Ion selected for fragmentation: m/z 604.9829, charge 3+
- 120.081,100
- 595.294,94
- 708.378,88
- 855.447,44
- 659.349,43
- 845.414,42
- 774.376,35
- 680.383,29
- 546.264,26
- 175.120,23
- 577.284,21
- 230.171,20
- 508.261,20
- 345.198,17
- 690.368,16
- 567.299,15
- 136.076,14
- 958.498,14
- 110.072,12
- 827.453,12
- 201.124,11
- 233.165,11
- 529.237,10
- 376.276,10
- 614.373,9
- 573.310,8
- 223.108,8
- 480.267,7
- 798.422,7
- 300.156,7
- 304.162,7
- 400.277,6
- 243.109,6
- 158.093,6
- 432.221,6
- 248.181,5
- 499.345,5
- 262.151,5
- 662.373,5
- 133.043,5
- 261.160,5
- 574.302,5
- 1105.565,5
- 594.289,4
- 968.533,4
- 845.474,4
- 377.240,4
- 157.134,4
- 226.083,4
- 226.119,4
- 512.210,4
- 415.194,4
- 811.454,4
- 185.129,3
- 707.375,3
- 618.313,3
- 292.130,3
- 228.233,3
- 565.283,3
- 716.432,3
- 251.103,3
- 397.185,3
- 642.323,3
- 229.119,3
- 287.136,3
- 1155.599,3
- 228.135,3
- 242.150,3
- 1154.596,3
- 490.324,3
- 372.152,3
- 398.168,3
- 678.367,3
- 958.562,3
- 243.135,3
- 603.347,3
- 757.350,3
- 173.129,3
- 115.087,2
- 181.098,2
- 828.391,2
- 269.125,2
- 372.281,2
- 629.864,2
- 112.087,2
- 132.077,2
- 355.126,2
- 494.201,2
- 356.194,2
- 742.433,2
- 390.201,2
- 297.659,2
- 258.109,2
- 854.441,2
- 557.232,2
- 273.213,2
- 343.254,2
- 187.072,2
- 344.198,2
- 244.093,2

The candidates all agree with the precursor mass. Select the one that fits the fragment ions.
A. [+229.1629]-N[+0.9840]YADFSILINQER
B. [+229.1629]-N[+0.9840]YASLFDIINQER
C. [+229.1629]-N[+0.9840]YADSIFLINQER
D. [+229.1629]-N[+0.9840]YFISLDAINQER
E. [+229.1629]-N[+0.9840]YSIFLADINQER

[+229.1629]-N[+0.9840]YSIFLADINQER, choice E.

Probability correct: 0.99
Identified fragments:
112.09: immonium R-NH3
120.08: immonium F
136.08: immonium Y
157.13: LA-CO internal
158.09: y1-NH3
173.13: SI-CO internal
175.12: y1
185.13: LA internal
187.07: AD internal
201.12: SI internal
223.11: YS-CO internal
228.14: IN internal
229.12: DI internal
230.17: cleaved tag
233.17: IF-CO internal
243.11: NQ internal
251.10: YS internal
258.11: QE internal
261.16: IF internal
287.14: y2-NH3
300.16: LAD internal
304.16: y2
345.20: b1
356.19: INQ internal
372.15: NQE internal
415.19: y3-NH3
432.22: y3
480.27: a2
508.26: b2
529.24: y4-NH3
546.26: y4
567.30: a3
577.28: b3-H2O
595.29: b3
642.32: y5-NH3
659.35: y5
680.38: a4
690.37: b4-H2O
708.38: b4
757.35: y6-NH3
774.38: y6
827.45: a5
828.39: y7-NH3
845.41: y7
855.45: b5
958.50: y8
968.53: b6
1105.57: y9
1154.60: b8
1155.60: b8 13C